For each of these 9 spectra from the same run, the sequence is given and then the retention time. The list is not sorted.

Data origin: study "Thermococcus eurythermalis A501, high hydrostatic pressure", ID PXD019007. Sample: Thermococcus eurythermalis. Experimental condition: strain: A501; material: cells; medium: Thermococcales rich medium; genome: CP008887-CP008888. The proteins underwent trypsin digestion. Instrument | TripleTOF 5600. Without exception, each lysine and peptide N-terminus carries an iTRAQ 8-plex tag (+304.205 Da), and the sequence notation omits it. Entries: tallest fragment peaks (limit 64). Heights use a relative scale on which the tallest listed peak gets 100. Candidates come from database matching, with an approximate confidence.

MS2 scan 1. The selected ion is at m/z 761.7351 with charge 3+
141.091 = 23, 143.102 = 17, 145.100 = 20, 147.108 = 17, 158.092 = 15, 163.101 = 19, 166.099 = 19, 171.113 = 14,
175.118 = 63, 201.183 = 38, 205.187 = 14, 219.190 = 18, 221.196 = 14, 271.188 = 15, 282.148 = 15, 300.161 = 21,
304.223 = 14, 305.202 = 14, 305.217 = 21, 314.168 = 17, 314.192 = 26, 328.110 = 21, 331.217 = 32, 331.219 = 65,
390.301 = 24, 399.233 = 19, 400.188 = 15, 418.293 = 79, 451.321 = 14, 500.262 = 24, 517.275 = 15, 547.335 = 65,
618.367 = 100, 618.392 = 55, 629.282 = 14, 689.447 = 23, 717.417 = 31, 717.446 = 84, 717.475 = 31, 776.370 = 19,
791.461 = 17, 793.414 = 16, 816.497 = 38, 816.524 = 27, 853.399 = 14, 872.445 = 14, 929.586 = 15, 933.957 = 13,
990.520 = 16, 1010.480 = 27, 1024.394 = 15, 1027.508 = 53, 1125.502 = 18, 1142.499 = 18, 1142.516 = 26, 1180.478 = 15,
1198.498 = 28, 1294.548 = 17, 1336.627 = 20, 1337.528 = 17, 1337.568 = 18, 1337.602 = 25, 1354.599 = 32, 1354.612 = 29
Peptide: IEAVVIPDDSFFEADRR
Estimated confidence: almost certain, 99%
Explained peaks: y1-NH3 (158.092); internal AV (171.113); y1 (175.118); y2-NH3 (314.192); y2 (331.219); a1 (390.301); b1 (418.293); y4-NH3 (500.262); y4 (517.275); b2 (547.335); b3 (618.367); y10++ (629.282); a4 (689.447); b4 (717.446); y6-NH3 (776.370); b5 (816.524); b6 (929.586); y8-NH3 (1010.480); y8 (1027.508); y9-NH3 (1125.502); y9 (1142.516); y11-NH3 (1337.568); y11 (1354.599)
Recorded at 38.7 min

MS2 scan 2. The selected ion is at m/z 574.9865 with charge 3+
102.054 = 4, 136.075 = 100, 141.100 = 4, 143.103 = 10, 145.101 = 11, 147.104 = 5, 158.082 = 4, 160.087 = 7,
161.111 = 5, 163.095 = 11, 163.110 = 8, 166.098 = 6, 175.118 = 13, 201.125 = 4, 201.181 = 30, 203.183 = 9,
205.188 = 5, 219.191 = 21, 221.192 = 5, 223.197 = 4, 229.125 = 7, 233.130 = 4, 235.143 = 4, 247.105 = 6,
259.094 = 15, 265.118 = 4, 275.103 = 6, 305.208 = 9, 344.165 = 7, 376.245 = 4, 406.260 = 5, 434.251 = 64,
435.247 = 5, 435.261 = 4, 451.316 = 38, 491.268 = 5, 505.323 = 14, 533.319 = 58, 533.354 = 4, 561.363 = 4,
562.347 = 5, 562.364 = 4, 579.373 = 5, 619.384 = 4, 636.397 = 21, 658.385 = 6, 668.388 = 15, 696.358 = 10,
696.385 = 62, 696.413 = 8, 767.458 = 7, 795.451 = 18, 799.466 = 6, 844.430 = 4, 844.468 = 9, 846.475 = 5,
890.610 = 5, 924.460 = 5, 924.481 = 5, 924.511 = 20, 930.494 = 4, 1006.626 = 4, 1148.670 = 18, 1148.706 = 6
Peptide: EVYVEYGQK
Estimated confidence: almost certain, 99%
Explained peaks: Imm-E (102.054); Imm-Y (136.075); a1 (406.260); b1 (434.251); y1 (451.316); a2 (505.323); b2 (533.319); y2-H2O (561.363); y2-NH3 (562.347); y2 (579.373); y3 (636.397); a3 (668.388); b3 (696.385); a4 (767.458); b4 (795.451); y4 (799.466); b5 (924.511)
Recorded at 18.9 min

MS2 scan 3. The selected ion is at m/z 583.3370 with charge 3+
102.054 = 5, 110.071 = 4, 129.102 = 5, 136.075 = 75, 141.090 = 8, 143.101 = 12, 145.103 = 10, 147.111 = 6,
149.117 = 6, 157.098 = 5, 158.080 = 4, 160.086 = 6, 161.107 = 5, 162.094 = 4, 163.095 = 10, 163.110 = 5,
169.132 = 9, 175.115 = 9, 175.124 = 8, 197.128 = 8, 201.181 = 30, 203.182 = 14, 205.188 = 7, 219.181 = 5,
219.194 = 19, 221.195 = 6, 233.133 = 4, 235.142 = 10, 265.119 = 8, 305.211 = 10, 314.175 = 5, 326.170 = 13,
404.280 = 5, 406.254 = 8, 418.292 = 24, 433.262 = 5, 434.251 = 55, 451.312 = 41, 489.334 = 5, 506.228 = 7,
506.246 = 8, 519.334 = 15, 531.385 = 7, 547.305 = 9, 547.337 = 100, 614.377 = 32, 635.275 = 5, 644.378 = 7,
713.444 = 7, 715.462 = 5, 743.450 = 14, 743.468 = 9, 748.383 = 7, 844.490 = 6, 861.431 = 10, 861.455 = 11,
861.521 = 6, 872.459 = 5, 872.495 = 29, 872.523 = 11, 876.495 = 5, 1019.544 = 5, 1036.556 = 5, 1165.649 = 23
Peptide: ELPVEYVYK
Estimated confidence: almost certain, 99%
Explained peaks: Imm-E (102.054); Imm-Y (136.075); internal PV-CO (169.132); internal PV (197.128); whole tag (305.211); internal PVE (326.170); a1 (406.254); b1 (434.251); y1 (451.312); a2 (519.334); b2 (547.337); y2 (614.377); b3 (644.378); y3 (713.444); a4 (715.462); b4 (743.450); b5 (872.495); y4 (876.495)
Recorded at 28.7 min

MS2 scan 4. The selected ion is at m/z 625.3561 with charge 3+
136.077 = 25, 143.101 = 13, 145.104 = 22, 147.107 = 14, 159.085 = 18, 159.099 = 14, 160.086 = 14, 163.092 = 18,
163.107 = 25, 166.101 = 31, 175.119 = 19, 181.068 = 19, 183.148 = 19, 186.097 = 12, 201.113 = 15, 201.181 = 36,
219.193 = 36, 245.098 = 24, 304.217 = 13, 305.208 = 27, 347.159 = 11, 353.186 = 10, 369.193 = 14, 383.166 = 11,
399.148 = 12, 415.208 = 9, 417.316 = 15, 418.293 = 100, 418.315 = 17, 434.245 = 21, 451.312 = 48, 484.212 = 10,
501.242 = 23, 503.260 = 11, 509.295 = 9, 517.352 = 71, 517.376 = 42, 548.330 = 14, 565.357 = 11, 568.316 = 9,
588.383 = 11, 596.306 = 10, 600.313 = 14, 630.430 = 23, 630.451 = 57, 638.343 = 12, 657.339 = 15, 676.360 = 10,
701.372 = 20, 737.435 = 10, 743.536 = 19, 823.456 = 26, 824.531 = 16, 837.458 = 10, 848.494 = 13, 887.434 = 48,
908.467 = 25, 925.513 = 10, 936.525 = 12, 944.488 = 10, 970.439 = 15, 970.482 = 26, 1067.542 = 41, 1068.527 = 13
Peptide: LVLLPM[Oxidation]WTVYYR
Estimated confidence: almost certain, 99%
Explained peaks: Imm-Y (136.077); y1 (175.119); b1 (418.293); y3-NH3 (484.212); y3 (501.242); y4 (600.313); b3 (630.451); y5 (701.372); b4 (743.536); y6 (887.434); y7-CH4SO (970.482)
Recorded at 45.9 min

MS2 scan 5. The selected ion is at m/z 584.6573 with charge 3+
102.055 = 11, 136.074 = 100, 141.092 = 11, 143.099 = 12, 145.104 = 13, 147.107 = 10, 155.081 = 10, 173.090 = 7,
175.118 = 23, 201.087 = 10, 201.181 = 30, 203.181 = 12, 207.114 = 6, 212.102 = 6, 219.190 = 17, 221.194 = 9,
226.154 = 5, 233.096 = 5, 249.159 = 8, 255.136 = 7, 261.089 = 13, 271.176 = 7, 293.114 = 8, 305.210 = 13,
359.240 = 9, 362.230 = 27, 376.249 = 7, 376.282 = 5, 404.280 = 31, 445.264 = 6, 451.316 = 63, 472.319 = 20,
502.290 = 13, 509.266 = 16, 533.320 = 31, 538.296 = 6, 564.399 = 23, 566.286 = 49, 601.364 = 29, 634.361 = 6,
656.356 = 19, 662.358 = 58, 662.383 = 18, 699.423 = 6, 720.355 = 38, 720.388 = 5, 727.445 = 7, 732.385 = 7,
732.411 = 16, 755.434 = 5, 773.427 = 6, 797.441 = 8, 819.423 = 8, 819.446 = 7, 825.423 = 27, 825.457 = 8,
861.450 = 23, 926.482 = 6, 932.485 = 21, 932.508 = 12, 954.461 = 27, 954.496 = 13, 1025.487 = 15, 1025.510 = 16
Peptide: VEEYEAYIK
Estimated confidence: almost certain, 99%
Explained peaks: Imm-E (102.055); Imm-Y (136.074); whole tag (305.210); a1 (376.282); b1 (404.280); y1 (451.316); b2 (533.320); y2 (564.399); a3 (634.361); b3 (662.358); b4 (825.423); b5 (954.461); b6 (1025.510)
Recorded at 29.1 min

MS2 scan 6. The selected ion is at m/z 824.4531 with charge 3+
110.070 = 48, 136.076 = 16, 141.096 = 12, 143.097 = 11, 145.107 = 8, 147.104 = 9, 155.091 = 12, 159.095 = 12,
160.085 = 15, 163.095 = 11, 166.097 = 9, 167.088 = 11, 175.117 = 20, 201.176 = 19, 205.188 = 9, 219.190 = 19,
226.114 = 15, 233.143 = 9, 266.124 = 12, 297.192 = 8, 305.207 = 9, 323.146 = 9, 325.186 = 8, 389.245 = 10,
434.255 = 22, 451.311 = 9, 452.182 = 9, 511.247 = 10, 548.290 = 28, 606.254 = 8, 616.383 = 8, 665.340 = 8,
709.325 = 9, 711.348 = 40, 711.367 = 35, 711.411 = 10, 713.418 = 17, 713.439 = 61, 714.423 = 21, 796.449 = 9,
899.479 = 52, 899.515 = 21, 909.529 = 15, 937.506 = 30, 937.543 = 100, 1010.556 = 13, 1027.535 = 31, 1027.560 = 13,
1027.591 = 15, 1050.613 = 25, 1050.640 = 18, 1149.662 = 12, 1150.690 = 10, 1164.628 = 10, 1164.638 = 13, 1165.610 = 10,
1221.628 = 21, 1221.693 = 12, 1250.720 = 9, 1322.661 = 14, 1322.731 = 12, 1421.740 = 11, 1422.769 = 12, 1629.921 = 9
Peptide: ENYLLIVTGHQGEPGAVLTR
Estimated confidence: almost certain, 99%
Explained peaks: Imm-H (110.070); Imm-Y (136.076); y1 (175.117); internal HQ (266.124); internal GHQ (323.146); internal PGAV (325.186); y3 (389.245); b1 (434.255); b2 (548.290); y6 (616.383); b3 (711.367); y7 (713.439); y9 (899.479); a5 (909.529); b5 (937.543); y19-H2O++ (1010.556); y10 (1027.560); b6 (1050.613); b7 (1149.662); y11 (1164.628); y12 (1221.628); b8 (1250.720); y13 (1322.661); y14 (1421.740); b12 (1629.921)
Recorded at 33.6 min

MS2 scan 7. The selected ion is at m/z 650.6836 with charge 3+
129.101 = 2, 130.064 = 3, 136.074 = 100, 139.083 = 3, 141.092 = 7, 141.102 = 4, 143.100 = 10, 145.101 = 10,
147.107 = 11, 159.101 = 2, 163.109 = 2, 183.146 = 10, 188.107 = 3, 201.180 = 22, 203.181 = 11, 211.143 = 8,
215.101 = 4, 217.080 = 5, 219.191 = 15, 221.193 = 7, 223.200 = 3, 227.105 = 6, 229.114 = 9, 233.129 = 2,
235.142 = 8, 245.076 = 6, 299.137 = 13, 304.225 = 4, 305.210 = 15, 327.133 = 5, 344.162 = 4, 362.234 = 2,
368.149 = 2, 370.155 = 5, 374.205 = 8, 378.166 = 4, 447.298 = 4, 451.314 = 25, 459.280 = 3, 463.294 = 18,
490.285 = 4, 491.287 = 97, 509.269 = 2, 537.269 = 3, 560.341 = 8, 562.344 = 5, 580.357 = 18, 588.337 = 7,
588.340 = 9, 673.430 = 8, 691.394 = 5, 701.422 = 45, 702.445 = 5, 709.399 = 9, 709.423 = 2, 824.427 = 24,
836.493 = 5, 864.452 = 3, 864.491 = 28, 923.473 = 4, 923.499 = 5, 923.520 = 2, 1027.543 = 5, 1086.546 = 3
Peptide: WPIYYVDEEK
Estimated confidence: almost certain, 99%
Explained peaks: Imm-Y (136.074); internal PI-CO (183.146); internal PI (211.143); internal VD (215.101); internal DE-CO (217.080); internal DE (245.076); internal YY-CO (299.137); whole tag (305.210); internal YY (327.133); internal PIY (374.205); internal YVD (378.166); y1 (451.314); a1 (463.294); b1 (491.287); internal PIYY (537.269); a2 (560.341); y2-H2O (562.344); y2 (580.357); b2 (588.340); a3 (673.430); y3-H2O (691.394); b3 (701.422); y3 (709.399); y4 (824.427); a4 (836.493); b4 (864.491); y5 (923.499); b5 (1027.543); y6 (1086.546)
Recorded at 34.7 min

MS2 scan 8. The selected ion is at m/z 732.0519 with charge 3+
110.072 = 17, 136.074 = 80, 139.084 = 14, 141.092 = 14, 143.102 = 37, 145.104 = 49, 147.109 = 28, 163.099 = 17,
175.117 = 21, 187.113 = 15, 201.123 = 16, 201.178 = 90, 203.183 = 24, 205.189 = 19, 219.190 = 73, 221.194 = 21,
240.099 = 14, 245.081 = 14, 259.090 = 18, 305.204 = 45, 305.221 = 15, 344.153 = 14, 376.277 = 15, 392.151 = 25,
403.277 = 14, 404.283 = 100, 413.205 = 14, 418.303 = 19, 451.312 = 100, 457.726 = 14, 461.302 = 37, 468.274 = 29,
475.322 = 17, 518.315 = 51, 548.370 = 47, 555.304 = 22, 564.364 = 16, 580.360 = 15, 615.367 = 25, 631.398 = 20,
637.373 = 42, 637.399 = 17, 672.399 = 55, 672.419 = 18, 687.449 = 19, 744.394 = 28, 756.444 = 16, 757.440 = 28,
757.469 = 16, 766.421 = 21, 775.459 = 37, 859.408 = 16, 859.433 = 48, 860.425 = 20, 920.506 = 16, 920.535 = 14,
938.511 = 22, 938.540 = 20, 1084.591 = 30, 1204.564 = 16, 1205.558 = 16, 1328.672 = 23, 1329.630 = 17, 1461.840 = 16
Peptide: VGGIGSYFEDVEGEK
Estimated confidence: almost certain, 99%
Explained peaks: Imm-Y (136.074); a1 (376.277); b1 (404.283); y1 (451.312); b2 (461.302); b3 (518.315); y2 (580.360); b4 (631.398); y3 (637.373); b6-H2O (757.440); y4 (766.421); b6 (775.459); b7-H2O (920.506); b7 (938.511); b10 (1329.630)
Recorded at 35.0 min

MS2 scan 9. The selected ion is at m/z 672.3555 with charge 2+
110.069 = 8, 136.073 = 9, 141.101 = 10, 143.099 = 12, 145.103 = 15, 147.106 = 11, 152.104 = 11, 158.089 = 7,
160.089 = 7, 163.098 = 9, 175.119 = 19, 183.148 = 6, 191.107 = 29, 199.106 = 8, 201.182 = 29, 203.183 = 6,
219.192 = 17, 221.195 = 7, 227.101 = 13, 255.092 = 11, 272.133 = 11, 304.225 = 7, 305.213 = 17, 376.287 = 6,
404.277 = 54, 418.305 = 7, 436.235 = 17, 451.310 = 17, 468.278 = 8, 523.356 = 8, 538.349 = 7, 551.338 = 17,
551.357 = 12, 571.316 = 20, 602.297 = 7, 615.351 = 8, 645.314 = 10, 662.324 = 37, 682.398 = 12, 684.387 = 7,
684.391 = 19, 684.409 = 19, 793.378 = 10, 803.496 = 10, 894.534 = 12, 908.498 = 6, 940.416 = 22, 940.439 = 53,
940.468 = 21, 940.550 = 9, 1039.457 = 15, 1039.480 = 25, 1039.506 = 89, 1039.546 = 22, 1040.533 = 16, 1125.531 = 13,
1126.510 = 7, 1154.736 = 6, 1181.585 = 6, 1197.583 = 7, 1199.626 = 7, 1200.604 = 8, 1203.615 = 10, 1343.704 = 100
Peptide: VFMPEFNR
Estimated confidence: almost certain, 99%
Explained peaks: y1 (175.119); y2-NH3 (272.133); whole tag (305.213); a1 (376.287); b1 (404.277); y3 (436.235); a2 (523.356); b2 (551.357); y5-NH3 (645.314); y5 (662.324); b3 (682.398); y6 (793.378); b5 (908.498); y7 (940.439)
Recorded at 30.9 min